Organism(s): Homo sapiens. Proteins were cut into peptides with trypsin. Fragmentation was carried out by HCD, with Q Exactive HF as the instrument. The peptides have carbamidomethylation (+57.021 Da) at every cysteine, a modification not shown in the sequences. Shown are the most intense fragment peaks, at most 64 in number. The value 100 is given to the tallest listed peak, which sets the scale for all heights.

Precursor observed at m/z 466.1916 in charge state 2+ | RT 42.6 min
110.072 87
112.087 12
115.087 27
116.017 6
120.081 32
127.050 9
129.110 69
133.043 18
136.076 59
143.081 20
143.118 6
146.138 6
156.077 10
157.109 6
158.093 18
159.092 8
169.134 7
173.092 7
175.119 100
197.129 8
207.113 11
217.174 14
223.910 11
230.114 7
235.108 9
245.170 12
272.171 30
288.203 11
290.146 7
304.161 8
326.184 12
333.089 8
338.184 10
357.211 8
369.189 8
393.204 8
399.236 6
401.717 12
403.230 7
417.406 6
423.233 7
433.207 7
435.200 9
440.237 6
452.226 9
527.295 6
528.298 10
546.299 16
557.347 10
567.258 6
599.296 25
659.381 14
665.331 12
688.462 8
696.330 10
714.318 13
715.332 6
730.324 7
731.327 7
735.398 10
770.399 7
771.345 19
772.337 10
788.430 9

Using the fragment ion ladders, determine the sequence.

The precursor has m/z 466.1916 and charge 2+, which gives a neutral mass of 930.369 Da.

For the y series, read from the C-terminus and start from water plus a proton (19.018):
y1 175.119: +156.101 = R
y2 338.184: +163.065 = Y
y3 452.226: +114.042 = N
y4 599.296: +147.070 = F
y5 714.318: +115.022 = D
y6 771.345: +57.027 = G
Last y -> MH+ (whole peptide): 160.03 = C(+57.02)

The matching sequence is CGDFNYR, which has a calculated mass of 930.365 Da.

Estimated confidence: high, 99%
Ion assignments:
mz,ion
112.087,immonium R-NH3
120.081,immonium F
133.043,a1
136.076,immonium Y
157.109,y1-H2O
158.093,y1-NH3
175.119,y1
333.089,b3
338.184,y2
435.200,y3-NH3
452.226,y3
599.296,y4
714.318,y5
771.345,y6